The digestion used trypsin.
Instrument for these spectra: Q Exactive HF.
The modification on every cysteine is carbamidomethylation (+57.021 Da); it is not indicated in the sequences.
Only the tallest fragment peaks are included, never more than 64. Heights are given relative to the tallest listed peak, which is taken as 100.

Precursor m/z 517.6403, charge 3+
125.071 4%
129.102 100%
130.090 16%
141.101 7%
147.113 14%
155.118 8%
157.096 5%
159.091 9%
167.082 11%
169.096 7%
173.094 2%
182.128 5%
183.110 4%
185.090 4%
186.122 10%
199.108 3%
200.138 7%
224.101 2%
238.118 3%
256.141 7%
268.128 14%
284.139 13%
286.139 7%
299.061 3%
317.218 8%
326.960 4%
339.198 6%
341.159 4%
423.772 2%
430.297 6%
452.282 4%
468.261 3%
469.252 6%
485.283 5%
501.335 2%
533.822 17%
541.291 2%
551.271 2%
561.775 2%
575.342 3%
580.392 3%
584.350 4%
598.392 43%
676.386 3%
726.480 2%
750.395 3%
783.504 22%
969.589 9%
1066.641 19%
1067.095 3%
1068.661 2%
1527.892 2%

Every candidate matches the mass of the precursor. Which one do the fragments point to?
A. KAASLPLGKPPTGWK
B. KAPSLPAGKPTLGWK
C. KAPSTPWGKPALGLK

C, i.e. KAPSTPWGKPALGLK.

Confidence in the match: firm
Interpreted peaks:
- y1 +K, 147.113
- y3 +GL, 317.218
- y4 +L, 430.297
- y5 +A, 501.335
- y6 +P, 598.392
- y7 +K, 726.480
- y8 +G, 783.504
- y9 +W, 969.589
- y10 +P, 1066.641
- y10^2, 533.822
- y11^2 +T, 584.350
- y13^2 +PS, 676.386
- b2 +KA, 200.138
- y1-H2O, 129.102
- y11-H2O^2, 575.342
- b2-H2O, 182.128
- b2-NH3, 183.110
- b7-H2O, 750.395
- b9-H2O^2, 468.261
- internal AP-CO, 141.101
- internal PS-CO, 157.096
- internal PS-H2O, 167.082
- internal AP, 169.096
- internal PS, 185.090
- internal GK, 186.122
- internal TP, 199.108
- internal PW-CO, 256.141
- internal PST-H2O, 268.128
- internal PW, 284.139
- internal PST, 286.139
- internal PALG, 339.198
- internal PWG, 341.159
- internal PALGL, 452.282
- internal PWGK, 469.252
- imm W, 159.091